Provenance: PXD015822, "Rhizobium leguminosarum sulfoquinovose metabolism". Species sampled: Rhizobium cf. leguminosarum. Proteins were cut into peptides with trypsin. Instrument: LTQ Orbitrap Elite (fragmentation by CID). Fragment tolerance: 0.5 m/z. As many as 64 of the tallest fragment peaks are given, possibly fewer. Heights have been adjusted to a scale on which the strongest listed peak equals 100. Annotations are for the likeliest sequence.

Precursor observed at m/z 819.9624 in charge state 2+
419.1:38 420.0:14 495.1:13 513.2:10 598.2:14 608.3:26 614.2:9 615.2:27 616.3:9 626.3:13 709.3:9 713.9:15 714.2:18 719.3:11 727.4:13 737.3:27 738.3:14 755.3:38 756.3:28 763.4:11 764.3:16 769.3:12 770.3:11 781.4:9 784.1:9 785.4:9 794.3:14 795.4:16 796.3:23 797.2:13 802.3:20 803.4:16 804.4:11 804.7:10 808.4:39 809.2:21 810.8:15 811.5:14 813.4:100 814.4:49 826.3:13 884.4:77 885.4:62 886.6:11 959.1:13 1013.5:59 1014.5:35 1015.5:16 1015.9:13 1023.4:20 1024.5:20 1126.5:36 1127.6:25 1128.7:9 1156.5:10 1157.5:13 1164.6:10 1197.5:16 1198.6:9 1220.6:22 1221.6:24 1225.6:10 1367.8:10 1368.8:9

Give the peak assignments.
{"813.4": "y7", "884.4": "y8", "1013.5": "y9", "814.4": "y7 isotope", "808.4": "b9-H2O", "419.1": "y3", "755.3": "b8", "1126.5": "y10", "1014.5": "y9 isotope", "615.2": "y5", "737.3": "b8-H2O", "608.3": "b7-H2O", "1127.6": "y10 isotope", "796.3": "y7-NH3", "1220.6": "b13", "795.4": "y7-H2O", "1197.5": "y11", "810.8": "parent-H2O^2", "713.9": "y14^2", "738.3": "b8-H2O isotope", "420.0": "y3 isotope", "797.2": "y7-NH3 isotope", "626.3": "b7", "826.3": "b9", "727.4": "a8", "763.4": "y15^2", "1367.8": "b14", "513.2": "b6", "1368.8": "b14 isotope", "616.3": "y5 isotope", "1198.6": "y11 isotope"}

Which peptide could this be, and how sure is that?
- LVAGTALEAPTPVFPR, 99%

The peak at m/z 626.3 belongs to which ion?
m/z 626.3 = b7; the first 7 residues (LVAGTAL), charge 1+.

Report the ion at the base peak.
m/z: 813.4 | Ion: y7 | Description: the last 7 residues (PTPVFPR), charge 1+

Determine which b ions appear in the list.
b6, b7, b8, b9, b13 and b14.